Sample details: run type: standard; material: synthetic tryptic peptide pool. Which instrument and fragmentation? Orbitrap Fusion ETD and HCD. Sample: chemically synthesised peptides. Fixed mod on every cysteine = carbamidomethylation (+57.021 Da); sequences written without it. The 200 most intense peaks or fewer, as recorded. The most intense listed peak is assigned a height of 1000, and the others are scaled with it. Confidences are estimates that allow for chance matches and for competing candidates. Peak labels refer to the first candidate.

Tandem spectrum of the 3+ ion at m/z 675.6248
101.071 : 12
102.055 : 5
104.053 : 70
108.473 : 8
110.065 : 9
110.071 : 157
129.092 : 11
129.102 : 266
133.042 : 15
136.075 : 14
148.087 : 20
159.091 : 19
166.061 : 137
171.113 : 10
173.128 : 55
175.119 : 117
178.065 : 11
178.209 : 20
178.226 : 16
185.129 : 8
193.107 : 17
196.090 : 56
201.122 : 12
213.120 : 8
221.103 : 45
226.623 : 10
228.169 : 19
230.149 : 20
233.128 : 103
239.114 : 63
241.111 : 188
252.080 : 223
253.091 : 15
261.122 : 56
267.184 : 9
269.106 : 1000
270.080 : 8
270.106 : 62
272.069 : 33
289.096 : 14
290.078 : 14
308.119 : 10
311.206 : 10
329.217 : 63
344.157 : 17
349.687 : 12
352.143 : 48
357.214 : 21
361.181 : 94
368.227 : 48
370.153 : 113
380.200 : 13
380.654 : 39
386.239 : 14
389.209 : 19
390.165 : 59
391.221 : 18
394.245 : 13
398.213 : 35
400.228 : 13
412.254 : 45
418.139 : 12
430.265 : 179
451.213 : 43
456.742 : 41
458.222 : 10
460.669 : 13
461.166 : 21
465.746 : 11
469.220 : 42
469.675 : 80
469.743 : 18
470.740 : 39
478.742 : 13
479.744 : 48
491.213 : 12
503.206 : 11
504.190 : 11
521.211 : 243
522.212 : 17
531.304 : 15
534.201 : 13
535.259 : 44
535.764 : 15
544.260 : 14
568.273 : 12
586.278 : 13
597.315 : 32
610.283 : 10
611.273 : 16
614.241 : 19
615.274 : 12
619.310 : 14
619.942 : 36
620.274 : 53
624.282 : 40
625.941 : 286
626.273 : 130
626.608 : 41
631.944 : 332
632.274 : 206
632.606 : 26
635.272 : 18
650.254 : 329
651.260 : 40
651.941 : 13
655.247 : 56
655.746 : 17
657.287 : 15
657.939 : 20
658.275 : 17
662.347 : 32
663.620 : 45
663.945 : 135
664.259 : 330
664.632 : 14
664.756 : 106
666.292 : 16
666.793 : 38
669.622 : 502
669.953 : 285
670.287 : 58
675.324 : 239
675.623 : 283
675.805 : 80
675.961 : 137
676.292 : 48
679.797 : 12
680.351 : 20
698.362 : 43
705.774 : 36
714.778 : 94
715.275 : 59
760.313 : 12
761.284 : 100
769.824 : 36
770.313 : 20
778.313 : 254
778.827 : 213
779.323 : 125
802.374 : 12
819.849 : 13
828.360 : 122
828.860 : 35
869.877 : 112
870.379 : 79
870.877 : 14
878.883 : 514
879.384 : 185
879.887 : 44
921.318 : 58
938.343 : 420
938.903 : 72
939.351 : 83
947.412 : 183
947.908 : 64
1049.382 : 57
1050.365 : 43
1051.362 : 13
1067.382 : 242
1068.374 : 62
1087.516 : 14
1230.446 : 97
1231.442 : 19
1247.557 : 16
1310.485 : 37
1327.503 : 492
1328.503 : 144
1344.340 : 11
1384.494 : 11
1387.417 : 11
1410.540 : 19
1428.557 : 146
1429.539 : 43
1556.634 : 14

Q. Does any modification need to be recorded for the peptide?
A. None to report.

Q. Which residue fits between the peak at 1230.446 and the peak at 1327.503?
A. The residue matching the gap of 97.057 is proline (P), residue mass 97.053.

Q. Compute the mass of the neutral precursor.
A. The neutral mass is 2023.853 Da, from (m/z − 1.00728) × 3.

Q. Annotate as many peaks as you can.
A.
175.12  y1 +R
361.18  y3 +GE
521.21  y4 +C
650.25  y5 +E
778.31  y6 +Q
938.34  y7 +C
469.68  y7^2
1067.38  y8 +E
534.20  y8^2
1230.45  y9 +Y
1327.50  y10 +P
664.26  y10^2
1428.56  y11 +T
714.78  y11^2
1556.63  y12 +K
778.83  y12^2
828.36  y13^2 +V
878.88  y14^2 +T
947.41  y15^2 +H
631.94  y15^3
269.11  b2 +MH
370.15  b3 +T
469.22  b4 +V
597.32  b5 +K
698.36  b6 +T
349.69  b6^2
398.21  b7^2 +P
479.74  b8^2 +Y
1087.52  b9 +E
544.26  b9^2
1247.56  b10 +C
624.28  b10^2
344.16  y3-17
503.21  y4-18
504.19  y4-17
761.28  y6-17
380.65  y6-18^2
921.32  y7-17
460.67  y7-18^2
461.17  y7-17^2
1049.38  y8-18
1050.37  y8-17
1310.49  y10-17
655.25  y10-18^2
1410.54  y11-18
705.77  y11-18^2
769.82  y12-18^2
770.31  y12-17^2
819.85  y13-17^2
869.88  y14-18^2
938.90  y15-17^2
352.14  b3-18
451.21  b4-18
680.35  b6-18
389.21  b7-18^2
470.74  b8-18^2
535.26  b9-18^2
615.27  b10-18^2
679.80  b11-17^2
241.11  a2
669.62  parent-18^3
675.62  parent^3
173.13  internal-TV-28
201.12  internal-TV
221.10  internal-HT-18
228.17  internal-VK
230.15  internal-KT
233.13  internal-PY-28
239.11  internal-HT
261.12  internal-PY
272.07  internal-EC-18
289.10  internal-CQ
290.08  internal-EC
311.21  internal-TVK-18
329.22  internal-TVK
390.17  internal-PYE
418.14  internal-ECQ
430.27  internal-TVKT
491.21  internal-TPYE
101.07  imm(Q)
102.06  imm(E)
104.05  imm(M)
110.07  imm(H)
133.04  imm(C(cam))
136.08  imm(Y)
270.11  b2 iso1
522.21  y4 iso1
535.76  b9-18^2 iso1
632.27  y15^3 iso1
632.61  y15^3 iso2
651.26  y5 iso1
655.75  y10-18^2 iso1
664.76  y10^2 iso1
669.95  parent-18^3 iso1
670.29  parent-18^3 iso2
675.96  parent^3 iso1
676.29  parent^3 iso2
715.28  y11^2 iso1
779.32  y12^2 iso1
828.86  y13^2 iso1
870.38  y14-18^2 iso1
870.88  y14-18^2 iso2
879.38  y14^2 iso1
879.89  y14^2 iso2
939.35  y7 iso1
947.91  y15^2 iso1
1051.36  y8-17 iso1
1068.37  y8 iso1
1231.44  y9 iso1
1328.50  y10 iso1
1429.54  y11 iso1

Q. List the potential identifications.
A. {"MHTVKTPYECQECGER": "99%"}